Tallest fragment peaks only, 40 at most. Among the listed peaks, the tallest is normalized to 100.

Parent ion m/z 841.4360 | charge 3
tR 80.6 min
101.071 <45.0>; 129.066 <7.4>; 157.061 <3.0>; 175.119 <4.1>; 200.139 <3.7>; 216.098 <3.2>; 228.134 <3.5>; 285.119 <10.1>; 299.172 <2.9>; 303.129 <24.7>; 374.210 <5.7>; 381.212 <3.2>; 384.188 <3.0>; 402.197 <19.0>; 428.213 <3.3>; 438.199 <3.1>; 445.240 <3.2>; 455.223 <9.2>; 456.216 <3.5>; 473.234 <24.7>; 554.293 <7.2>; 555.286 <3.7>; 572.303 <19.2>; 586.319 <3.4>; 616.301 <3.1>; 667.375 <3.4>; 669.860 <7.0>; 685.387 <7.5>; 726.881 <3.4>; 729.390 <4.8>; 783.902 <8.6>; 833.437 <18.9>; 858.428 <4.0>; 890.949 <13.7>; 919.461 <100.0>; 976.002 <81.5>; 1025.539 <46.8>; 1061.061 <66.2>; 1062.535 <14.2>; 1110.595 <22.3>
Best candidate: SSQVAVLGDVNNPQRVEISPAGER (99%)
Monoisotopic mass: 2521.2885 Da
Mass error: -0.9 ppm
Explained intensity: 94%
Bonds covered: 14 of 23
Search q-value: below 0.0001
Peaks accounted for:
175.119 y1
616.301 y6
729.390 y7
858.428 y8
669.860 y12 2+
726.881 y13 2+
783.902 y14 2+
833.437 y15 2+
890.949 y16 2+
919.461 y17 2+
976.002 y18 2+
1025.539 y19 2+
1061.061 y20 2+
1110.595 y21 2+
303.129 b3
402.197 b4
473.234 b5
572.303 b6
685.387 b7
157.061 b2-H2O
285.119 b3-H2O
384.188 b4-H2O
455.223 b5-H2O
554.293 b6-H2O
667.375 b7-H2O
445.240 a5
129.066 int. AG
200.139 int. QV-CO
216.098 int. SQ
228.134 int. QV
299.172 int. QVA
101.071 imm. Q

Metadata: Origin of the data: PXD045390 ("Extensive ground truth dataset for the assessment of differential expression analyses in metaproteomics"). Proteins were digested with trypsin. MS instrument: Orbitrap Exploris 480 | fragmentation: HCD.